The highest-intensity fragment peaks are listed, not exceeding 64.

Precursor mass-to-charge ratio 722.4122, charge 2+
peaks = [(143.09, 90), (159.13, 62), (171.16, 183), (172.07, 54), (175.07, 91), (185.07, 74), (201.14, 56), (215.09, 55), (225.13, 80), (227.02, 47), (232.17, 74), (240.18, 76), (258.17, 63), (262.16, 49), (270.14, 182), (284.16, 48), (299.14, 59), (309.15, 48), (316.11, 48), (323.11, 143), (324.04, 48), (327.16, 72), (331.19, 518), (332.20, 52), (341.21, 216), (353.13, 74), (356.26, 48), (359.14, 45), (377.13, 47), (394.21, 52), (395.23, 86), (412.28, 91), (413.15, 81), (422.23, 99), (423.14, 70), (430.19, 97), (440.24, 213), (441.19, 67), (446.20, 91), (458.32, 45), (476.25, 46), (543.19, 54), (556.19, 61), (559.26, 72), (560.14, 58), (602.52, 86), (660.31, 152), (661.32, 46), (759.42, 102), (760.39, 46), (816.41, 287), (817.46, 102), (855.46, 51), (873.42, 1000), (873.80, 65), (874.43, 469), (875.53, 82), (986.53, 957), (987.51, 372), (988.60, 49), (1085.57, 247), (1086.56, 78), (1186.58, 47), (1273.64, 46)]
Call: GLSTVIGGVTLDVGR
Chance of being right: 99%
Modifications: none
Chemical formula: C62H110N18O21
Calculated mass: 1442.8093 Da
Matched intensity: 66%
Backbone bonds with an ion: 13 of 14
From protein: PUCC protein (Tery_0459, Q119A7)
Residues: 411-425
Species: Trichodesmium erythraeum
Precursor neutral mass: 1442.810 Da
Order taken from the database: G1-L2
Interpreted peaks:
143.09 a2
171.16 b2
175.07 y1
215.09 y2-NH3
232.17 y2
240.18 b3-H2O
258.17 b3
331.19 y3
341.21 b4-H2O
359.14 b4
430.19 a5
440.24 b5-H2O
446.20 y4
458.32 b5
559.26 y5
660.31 y6
661.32 y6 isotope
759.42 y7
760.39 y7 isotope
816.41 y8
817.46 y8 isotope
855.46 y9-H2O
873.42 y9
986.53 y10
987.51 y10 isotope
1085.57 y11
1086.56 y11 isotope
1186.58 y12
1273.64 y13

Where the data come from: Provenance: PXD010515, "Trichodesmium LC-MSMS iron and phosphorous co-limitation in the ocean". Source organism: Trichodesmium erythraeum IMS101. enzyme=trypsin. The instrument in this experiment was Orbitrap Fusion. Fragment tolerance: 0.5 m/z.